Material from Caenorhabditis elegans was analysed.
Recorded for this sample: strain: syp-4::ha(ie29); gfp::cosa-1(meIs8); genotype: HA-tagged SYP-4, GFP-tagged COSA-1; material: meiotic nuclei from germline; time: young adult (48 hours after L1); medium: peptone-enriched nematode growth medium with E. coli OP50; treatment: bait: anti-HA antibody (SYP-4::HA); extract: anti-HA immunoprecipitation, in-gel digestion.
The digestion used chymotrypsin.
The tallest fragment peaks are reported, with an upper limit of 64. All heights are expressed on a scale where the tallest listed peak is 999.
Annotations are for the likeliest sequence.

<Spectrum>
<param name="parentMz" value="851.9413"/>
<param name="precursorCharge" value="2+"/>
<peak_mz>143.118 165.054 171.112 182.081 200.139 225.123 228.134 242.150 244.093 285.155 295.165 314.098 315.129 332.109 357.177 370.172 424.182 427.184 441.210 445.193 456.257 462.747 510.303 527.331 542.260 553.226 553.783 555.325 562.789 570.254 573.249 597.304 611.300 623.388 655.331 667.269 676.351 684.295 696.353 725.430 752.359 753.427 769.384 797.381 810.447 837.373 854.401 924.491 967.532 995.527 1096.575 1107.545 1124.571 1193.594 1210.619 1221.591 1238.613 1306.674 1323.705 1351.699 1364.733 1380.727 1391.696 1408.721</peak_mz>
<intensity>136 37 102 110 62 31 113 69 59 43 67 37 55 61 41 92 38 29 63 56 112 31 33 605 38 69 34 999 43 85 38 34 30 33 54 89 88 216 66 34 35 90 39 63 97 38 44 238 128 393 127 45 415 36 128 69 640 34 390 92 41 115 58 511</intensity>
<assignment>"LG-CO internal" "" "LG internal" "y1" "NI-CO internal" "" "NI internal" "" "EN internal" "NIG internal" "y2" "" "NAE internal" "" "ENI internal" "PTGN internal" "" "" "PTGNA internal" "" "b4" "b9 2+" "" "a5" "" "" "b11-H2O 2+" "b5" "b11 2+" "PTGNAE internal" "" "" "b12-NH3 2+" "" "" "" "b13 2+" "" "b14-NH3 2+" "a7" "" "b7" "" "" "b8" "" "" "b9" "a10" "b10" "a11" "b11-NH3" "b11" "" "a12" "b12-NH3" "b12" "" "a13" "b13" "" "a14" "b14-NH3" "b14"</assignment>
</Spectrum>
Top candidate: RELGVPTGNAENIGIY, probability 0.99
Modified residues: none
Mass error: -0.3 ppm
Explained intensity: 84%
Backbone bonds with an ion: 11 of 15
Neutral mass: 1701.868 Da
Order not shown by the fragments: R1-G4, P6-T7